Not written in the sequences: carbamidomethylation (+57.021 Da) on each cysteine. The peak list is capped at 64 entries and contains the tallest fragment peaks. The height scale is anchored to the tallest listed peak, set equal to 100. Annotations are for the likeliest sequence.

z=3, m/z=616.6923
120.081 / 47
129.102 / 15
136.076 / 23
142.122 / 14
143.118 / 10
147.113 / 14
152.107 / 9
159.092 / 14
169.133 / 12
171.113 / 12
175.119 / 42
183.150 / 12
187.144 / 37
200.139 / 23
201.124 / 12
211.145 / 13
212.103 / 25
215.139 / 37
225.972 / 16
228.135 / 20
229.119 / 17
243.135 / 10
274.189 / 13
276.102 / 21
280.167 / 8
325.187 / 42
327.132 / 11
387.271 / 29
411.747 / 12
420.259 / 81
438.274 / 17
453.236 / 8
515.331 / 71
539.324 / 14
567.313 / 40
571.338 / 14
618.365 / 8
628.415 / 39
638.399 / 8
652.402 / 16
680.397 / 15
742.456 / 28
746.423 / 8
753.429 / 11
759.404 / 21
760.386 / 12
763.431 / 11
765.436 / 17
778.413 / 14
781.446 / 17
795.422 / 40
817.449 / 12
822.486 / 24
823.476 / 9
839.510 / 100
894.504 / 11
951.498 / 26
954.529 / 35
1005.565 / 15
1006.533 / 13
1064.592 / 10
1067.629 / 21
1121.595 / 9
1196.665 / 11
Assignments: y7 (839.510); y7^2+ (420.259); y4 (515.331); y1 (175.119); internal PLN (325.187); internal PLNLE (567.313); y5 (628.415); b2 (215.139); a2 (187.144); y8 (954.529); y3 (387.271); y6 (742.456); internal PN (212.103); y7-17 (822.486); internal LN-28 (200.139); y9 (1067.629); internal LN (228.135); internal PLNL (438.274); internal ID (229.119); b7 (781.446); b6 (652.402); internal PLNLEI (680.397); b5 (539.324); internal PL (211.145); y2 (274.189); internal ID-28 (201.124); y7-17^2+ (411.747); internal PL-28 (183.150); internal DPN (327.132); b7-18 (763.431); y10 (1196.665); internal LE (243.135)
Candidates:
* LTPLNLEIDPNIQIVR (99%)
Formula: C83H142N22O25
Cleavages seen: 12 of 15
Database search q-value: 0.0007
Measured neutral mass: 1847.055 Da
Termini: one end was not made by the enzyme

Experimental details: This sample is of Scophthalmus maximus origin. Sample details: material: liver lipid droplets; time: 48 hours post-injection; treatment: PBS injection (control). Protein cleavage by trypsin. Peptides were fragmented with HCD and the spectra were recorded on Q Exactive HF.